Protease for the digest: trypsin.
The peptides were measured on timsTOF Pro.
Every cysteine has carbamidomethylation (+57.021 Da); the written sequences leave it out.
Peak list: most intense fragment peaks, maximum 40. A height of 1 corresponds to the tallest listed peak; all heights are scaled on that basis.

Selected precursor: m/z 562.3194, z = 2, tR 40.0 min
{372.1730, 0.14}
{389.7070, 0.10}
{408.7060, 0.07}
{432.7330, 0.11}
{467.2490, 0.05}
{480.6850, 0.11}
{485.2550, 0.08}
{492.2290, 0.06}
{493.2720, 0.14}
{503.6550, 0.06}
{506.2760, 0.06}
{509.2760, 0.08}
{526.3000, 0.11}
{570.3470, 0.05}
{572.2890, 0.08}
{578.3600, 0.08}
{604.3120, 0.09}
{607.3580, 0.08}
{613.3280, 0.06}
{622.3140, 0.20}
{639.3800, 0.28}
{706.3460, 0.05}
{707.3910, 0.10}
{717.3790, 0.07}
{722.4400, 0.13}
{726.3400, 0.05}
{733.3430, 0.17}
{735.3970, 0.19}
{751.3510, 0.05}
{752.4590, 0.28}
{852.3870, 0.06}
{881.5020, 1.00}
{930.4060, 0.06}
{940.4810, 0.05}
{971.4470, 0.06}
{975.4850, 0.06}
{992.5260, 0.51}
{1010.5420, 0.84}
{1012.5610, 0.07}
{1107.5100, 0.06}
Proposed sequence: IEELIHELK
ID confidence: 0.99
Not ruled out: none in contention
Modifications: none
Mass error: -3.8 ppm
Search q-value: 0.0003
Measured neutral mass: 1122.624 Da
Order not shown by the fragments: I5-H6, E7-K9
Interpreted peaks: 372.1730 (b3); 467.2490 (b4-H2O); 485.2550 (b4); 493.2720 (int(ELIH)); 639.3800 (y5); 735.3970 (b6); 752.4590 (y6); 881.5020 (y7); 992.5260 (y8-H2O); 1010.5420 (y8)